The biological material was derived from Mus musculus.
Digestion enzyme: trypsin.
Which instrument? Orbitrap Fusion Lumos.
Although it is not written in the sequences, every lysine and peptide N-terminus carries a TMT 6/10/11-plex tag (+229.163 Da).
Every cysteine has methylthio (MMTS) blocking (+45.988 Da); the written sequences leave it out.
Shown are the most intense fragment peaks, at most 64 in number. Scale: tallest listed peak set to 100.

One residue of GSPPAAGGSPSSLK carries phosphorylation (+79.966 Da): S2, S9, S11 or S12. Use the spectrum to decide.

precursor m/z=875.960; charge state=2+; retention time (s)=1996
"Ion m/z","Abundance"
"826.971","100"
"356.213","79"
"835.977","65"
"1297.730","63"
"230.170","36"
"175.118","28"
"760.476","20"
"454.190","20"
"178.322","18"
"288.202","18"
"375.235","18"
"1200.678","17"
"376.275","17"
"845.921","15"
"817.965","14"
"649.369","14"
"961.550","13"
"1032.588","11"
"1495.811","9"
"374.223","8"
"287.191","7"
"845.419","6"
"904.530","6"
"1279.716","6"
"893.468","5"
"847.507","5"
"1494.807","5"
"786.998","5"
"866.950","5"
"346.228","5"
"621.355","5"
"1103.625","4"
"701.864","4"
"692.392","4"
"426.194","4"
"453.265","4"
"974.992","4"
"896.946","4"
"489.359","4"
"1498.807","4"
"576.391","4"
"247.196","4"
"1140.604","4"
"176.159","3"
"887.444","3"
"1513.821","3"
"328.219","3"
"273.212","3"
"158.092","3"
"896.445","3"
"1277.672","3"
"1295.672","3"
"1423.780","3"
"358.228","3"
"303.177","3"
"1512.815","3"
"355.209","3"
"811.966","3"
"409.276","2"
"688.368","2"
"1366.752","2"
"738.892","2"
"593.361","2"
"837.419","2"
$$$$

Modified at S2: GS(+79.97)PPAAGGSPSSLK. Supporting ion data: b2 at 454.190, y11 at 1200.678 and y12 at 1297.730. Fit: S2, not S9. When tested against b2 at 454.190, y5 at 760.476 and y12 at 1297.730, the placement at S2 holds and the placement at S11 does not. Looking at b2 at 454.190, y5 at 760.476 and y12 at 1297.730, the match is with S2, not with S12.

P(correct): 99%
Identified fragments:
* 826.971 = precursor-H3PO4^2
* 356.213 = b2-H3PO4
* 1297.730 = y12
* 230.170 = tag ion
* 760.476 = y5
* 454.190 = b2
* 1200.678 = y11
* 376.275 = y1
* 649.369 = y12^2
* 961.550 = y8
* 1032.588 = y9
* 287.191 = b1
* 904.530 = y7
* 1279.716 = y12-H2O
* 893.468 = b9-H3PO4
* 847.507 = y6
* 866.950 = precursor-H2O^2
* 621.355 = b5-H3PO4
* 1103.625 = y10
* 692.392 = b6-H3PO4
* 426.194 = a2
* 453.265 = b3-H3PO4
* 489.359 = y2
* 576.391 = y3
* 1277.672 = b13-H3PO4
* 1366.752 = y13-H3PO4